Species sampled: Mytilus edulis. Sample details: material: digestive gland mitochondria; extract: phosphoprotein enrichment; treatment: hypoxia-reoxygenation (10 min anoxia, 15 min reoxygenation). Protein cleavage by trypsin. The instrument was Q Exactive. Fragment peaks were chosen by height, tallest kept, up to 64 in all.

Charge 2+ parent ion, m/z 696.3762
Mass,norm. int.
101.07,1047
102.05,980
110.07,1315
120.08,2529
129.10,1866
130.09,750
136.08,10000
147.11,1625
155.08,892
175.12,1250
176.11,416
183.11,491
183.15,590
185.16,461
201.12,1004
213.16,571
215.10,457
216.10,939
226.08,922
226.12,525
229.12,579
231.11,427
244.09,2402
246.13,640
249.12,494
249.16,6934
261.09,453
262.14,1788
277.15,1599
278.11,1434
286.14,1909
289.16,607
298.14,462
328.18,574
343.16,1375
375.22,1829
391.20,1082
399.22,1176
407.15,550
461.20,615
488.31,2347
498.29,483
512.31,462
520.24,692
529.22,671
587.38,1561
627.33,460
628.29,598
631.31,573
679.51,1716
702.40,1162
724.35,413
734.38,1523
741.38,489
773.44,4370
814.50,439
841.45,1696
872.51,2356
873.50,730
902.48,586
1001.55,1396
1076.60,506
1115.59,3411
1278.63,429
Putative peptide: LYNEVADVLLDK
Certainty: very strong
Mods: none; Molecular formula: C63H102N14O21; Monoisotopic mass: 1390.7344 Da; Precursor mass error: +2.5 ppm; Intensity explained: 72%; Backbone bonds with an ion: 10 of 11; From protein: CYP4B1 (MEDL_1267, A0A8S3PP86); Organism: Mytilus edulis; Measured neutral mass: 1390.738 Da
Peaks accounted for: {"y1": 147.11, "y2": 262.14, "y3": 375.22, "y4": 488.31, "y5": 587.38, "y6": 702.40, "y7": 773.44, "y8": 872.51, "y9": 1001.55, "y10": 1115.59, "b2": 277.15, "b3": 391.20, "b4": 520.24, "y1-H2O": 129.10, "y1-NH3": 130.09, "y11-NH3++": 631.31, "a2": 249.16, "int(VL-CO)": 185.16, "int(EV-CO)": 201.12, "int(VL)": 213.16, "int(DV)": 215.10, "int(NE-CO)": 216.10, "int(NE-H2O)": 226.08, "int(EV)": 229.12, "int(NE)": 244.09, "int(YN)": 278.11, "int(VAD)": 286.14, "int(DVL)": 328.18, "int(NEV)": 343.16, "int(ADVL)": 399.22, "int(YNE)": 407.15, "imm(E)": 102.05, "imm(Y)": 136.08}